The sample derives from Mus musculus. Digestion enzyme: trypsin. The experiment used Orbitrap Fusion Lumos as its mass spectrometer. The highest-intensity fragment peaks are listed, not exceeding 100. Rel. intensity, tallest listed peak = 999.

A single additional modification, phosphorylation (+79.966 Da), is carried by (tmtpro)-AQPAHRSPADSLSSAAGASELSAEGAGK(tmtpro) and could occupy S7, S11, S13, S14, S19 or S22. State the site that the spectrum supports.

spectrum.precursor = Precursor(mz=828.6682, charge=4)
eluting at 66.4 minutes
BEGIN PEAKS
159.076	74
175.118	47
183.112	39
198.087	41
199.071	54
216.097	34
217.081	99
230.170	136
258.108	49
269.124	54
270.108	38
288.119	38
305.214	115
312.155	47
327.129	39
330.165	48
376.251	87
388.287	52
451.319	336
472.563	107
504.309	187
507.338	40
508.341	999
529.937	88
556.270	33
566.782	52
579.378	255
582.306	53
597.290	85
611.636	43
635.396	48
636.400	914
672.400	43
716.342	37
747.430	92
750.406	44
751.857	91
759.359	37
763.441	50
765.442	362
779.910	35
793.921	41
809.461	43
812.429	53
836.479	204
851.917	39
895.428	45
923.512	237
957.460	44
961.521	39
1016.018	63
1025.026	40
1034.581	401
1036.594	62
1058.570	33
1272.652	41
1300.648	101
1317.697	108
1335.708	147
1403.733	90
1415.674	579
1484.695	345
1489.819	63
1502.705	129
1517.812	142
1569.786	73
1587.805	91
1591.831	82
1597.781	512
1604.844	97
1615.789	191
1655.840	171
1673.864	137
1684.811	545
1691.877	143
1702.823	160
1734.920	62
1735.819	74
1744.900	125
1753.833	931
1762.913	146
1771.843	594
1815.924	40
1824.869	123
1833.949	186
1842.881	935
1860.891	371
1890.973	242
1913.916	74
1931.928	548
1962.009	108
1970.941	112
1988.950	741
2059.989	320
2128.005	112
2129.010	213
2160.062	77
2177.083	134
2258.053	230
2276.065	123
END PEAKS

The position is S7, as in (tmtpro)-AQPAHRS(ph)PADSLSSAAGASELSAEGAGK(tmtpro). With the modification on S7 there is a fit to b10 3+ at 472.563, b9 at 1300.648 and b10 at 1415.674; with it on S11 there is not. Placement on S7 fits b10 at 1415.674, b11 at 1502.705 and b12 at 1615.789; placement on S13 does not. With the modification on S7 there is a fit to b10 at 1415.674, b12 at 1615.789 and b13 at 1702.823; with it on S14 there is not.

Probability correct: 99%
Fragment ions:
  159.076 int SA
  198.087 int GAS-H2O
  199.071 int SE-H2O
  216.097 int GAS
  217.081 int SE
  258.108 int AEG
  270.108 int ASE-H2O
  288.119 int ASE
  305.214 tag ion
  312.155 int SEL-H2O
  330.165 int SEL
  376.251 b1
  451.319 y1
  472.563 b10 3+
  504.309 b2
  508.341 y2
  566.782 b7 2+
  579.378 y3
  597.290 b14 3+
  636.400 y4
  672.400 b4
  716.342 b19 3+
  747.430 y5-H2O
  751.857 b11 2+
  759.359 b20 3+
  765.442 y5
  809.461 b5
  836.479 y6
  851.917 b13 2+
  895.428 b14 2+
  923.512 y7
  957.460 b16-H2O 2+
  1025.026 b19-H3PO4 2+
  1034.581 b7-H3PO4
  1036.594 y8
  1272.652 a9
  1300.648 b9
  1317.697 b10-H3PO4
  1415.674 b10
  1484.695 b11-H2O
  1502.705 b11
  1517.812 b12-H3PO4
  1587.805 a12
  1591.831 y15-H2O
  1597.781 b12-H2O
  1604.844 b13-H3PO4
  1615.789 b12
  1684.811 b13-H2O
  1691.877 b14-H3PO4
  1702.823 b13
  1762.913 b15-H3PO4
  1771.843 b14-H2O
  1833.949 b16-H3PO4
  1842.881 b15-H2O
  1860.891 b15
  1890.973 b17-H3PO4
  1913.916 b16-H2O
  1931.928 b16
  1962.009 b18-H3PO4
  1970.941 b17-H2O
  1988.950 b17
  2059.989 b18
  2129.010 b19-H2O
  2258.053 b20-H2O
  2276.065 b20